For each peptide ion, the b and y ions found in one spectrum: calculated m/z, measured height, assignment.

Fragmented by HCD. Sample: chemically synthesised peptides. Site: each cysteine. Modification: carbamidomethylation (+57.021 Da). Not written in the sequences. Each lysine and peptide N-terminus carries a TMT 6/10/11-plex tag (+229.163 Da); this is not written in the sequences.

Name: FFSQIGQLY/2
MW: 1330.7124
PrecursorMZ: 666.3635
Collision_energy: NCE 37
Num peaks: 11
182.081 12 y1
295.165 10 y2
377.239 11 b1
524.307 17 b2
593.329 10 y5
611.339 22 b3
721.388 11 y6
739.398 100 b4
852.482 19 b5
909.503 27 b6
1037.562 21 b7

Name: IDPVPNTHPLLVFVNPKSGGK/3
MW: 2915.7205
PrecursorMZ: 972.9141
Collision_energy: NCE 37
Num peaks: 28
343.254 29 b1
376.276 51 y1
433.297 5 y2
458.281 100 b2
490.319 9 y3
516.334 14 y6++
552.306 15 b8++
555.334 21 b3
573.356 11 y7++
577.351 17 y4
600.832 6 b9++
654.402 64 b4
657.374 19 b10++
696.424 4 y9++
713.916 12 b11++
763.451 3 b12++
802.500 6 y11++
865.498 13 b6
907.569 7 y13++
934.609 6 y5
966.546 26 b7
1031.661 52 y6
1103.605 12 b8
1145.704 19 y7
1244.773 13 y8
1391.841 10 y9
1490.910 4 y10
1814.130 5 y13

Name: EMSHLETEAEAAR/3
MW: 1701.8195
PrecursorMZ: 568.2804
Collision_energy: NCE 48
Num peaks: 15
175.119 36 y1
246.156 5 y2
317.193 23 y3
357.676 15 b4++
359.213 66 b1
446.236 6 y4
478.739 4 b6++
490.253 67 b2
517.273 20 y5
577.285 100 b3
646.315 7 y6
714.344 15 b4
747.363 14 y7
876.406 11 y8
989.490 5 y9

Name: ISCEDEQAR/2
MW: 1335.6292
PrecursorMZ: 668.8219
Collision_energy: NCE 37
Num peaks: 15
175.119 61 y1
246.156 11 y2
343.254 39 b1
374.215 32 y3
430.286 13 b2
503.257 100 y4
590.317 18 b3
618.284 16 y5
719.360 26 b4
747.327 11 y6
834.386 100 b5
907.357 13 y7
963.429 37 b6
994.389 63 y8
1091.488 26 b7